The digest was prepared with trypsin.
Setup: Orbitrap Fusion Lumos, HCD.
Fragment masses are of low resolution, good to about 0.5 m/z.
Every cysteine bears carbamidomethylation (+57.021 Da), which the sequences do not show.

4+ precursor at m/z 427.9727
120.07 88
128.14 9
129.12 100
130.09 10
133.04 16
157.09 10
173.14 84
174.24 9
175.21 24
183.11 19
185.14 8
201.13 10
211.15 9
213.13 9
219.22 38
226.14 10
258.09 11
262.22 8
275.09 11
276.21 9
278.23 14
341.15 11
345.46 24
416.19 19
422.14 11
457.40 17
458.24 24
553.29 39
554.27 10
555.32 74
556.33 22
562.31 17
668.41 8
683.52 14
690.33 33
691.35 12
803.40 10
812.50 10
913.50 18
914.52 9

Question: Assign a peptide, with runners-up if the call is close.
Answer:
#1 SIGVCNFQIHHLQR [0.99]

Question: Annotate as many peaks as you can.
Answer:
120.07 Imm-F
157.09 y1-H2O
173.14 a2
175.21 y1
183.11 b2-H2O
201.13 b2
258.09 b3
416.19 y3
553.29 y4
554.27 y4 isotope
690.33 y5
691.35 y5 isotope
803.40 y6

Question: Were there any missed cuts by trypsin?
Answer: No missed cleavages.

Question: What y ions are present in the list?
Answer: y1, y3, y4, y5 and y6.

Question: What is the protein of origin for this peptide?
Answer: Methylglyoxal reductase DkgA (dkgA, Q8XBT6), residues 134 to 147.

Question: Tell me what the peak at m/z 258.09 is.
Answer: m/z 258.09 is assigned as b3, that is, the first 3 residues (SIG), charge 1+.